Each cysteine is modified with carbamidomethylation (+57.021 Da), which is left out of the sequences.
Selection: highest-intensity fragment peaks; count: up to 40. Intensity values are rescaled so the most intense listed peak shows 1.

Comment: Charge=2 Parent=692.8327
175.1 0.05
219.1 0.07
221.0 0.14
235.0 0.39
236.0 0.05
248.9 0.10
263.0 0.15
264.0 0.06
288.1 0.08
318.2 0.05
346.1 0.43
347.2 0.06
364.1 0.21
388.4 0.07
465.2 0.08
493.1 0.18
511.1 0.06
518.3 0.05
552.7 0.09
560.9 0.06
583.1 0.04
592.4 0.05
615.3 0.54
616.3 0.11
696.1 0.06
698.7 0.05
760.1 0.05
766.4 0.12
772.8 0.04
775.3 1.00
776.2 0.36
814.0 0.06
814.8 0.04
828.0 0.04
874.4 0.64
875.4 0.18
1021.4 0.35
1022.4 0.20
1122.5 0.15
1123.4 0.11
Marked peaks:
175.1 y1
288.1 y2
518.3 y4
615.3 y5
775.3 y6
388.4 y6(2+)
874.4 y7
1021.4 y8
1122.5 y9
263.0 b2
364.1 b3
511.1 b4
552.7 y9-18(2+)
346.1 b3-18
493.1 b4-18
235.0 a2
616.3 y5 13C
776.2 y6 13C
875.4 y7 13C
1022.4 y8 13C
1123.4 y9 13C
Rank 1: DFTFVCPTEIR
P(correct): 99%
Modifications: only the fixed ones
Theoretical neutral mass: 1383.6493 Da
Share of listed intensity explained: 81%
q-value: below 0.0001
Source protein: Antioxidant, AhpC/TSA family (HMPREF0389_00768, D6GPZ4)
Measured neutral mass: 1383.651 Da
Residues the ladder does not order: D1-F2, T8-E9

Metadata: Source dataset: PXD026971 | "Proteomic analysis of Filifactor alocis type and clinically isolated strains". Sample organism: Filifactor alocis. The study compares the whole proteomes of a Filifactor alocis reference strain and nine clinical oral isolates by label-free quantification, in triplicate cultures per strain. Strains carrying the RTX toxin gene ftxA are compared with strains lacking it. Enzyme used for proteolysis: trypsin. MS/MS on Orbitrap Fusion, fragmentation by HCD. Fragment masses are of low resolution, good to about 0.5 m/z.